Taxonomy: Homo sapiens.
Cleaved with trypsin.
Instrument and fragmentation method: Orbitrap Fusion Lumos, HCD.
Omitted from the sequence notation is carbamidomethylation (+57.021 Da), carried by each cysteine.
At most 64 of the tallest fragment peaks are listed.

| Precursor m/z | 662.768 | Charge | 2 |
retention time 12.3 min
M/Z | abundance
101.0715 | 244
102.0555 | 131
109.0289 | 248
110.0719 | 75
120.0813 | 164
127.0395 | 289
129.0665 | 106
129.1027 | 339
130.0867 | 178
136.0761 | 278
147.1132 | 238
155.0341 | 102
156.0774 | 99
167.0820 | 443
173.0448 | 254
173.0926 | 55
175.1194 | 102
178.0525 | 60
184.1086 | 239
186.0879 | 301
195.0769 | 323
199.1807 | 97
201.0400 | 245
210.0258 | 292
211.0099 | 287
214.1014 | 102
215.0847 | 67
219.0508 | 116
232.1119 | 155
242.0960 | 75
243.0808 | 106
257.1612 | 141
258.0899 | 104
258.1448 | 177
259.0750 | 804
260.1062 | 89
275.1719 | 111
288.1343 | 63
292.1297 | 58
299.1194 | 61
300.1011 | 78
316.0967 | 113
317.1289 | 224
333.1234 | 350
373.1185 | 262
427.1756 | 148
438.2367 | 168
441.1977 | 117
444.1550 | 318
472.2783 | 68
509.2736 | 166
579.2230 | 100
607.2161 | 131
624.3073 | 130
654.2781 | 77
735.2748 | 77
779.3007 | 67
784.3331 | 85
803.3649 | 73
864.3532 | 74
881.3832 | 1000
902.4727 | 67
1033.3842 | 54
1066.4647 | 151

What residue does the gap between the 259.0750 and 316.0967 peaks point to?
Here the gap is 57.0217, a match for glycine (G) with its residue mass of 57.0215.

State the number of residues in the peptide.
It contains 11 residues.

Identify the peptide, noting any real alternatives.
[-17.0265]-QM[+15.9949]GQPCDAYQK - confident

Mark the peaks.
y1	147.1132
y2	275.1719
y3	438.2367
y4	509.2736
y6	784.3331
y7	881.3832
y7^2+	441.1977
y9	1066.4647
b2	259.0750
b3	316.0967
b4	444.1550
y1-H2O	129.1027
y1-NH3	130.0867
y2-H2O	257.1612
y2-NH3	258.1448
y7-NH3	864.3532
b2-CH4SO	195.0769
int(M[+15.9949]GQ)	333.1234
int(PCD)	373.1185
int(PCDAY)	607.2161
int(PCDAYQ)	735.2748
imm. Q	101.0715
imm. Y	136.0761